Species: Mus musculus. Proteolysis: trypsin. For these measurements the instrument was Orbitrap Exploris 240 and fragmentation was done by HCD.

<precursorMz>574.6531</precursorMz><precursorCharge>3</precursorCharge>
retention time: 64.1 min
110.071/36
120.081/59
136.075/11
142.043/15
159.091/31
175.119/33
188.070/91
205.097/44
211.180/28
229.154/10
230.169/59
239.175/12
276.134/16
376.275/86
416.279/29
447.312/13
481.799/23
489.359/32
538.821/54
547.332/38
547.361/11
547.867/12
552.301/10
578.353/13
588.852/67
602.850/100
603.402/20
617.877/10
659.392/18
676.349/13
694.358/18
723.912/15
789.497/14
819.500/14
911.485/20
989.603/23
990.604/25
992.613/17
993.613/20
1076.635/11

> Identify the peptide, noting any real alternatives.
(+229.16)-K(+229.16)LMMNQLEAW, confident, 99%

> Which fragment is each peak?
- immonium W, 159.09
- y1, 205.10
- intact tag, 230.17
- y2, 276.13
- b3²⁺, 416.28
- b4²⁺, 481.80
- b5²⁺, 538.82
- b6²⁺, 602.85
- b7²⁺, 659.39
- b8²⁺, 723.91
- b5, 1076.64

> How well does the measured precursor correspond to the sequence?
Calc. m/z 574.6543, error -2.1 ppm.

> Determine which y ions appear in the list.
y1 and y2.

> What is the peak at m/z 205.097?
The m/z 205.097 peak is y1, meaning the last residue (W), charge 1+.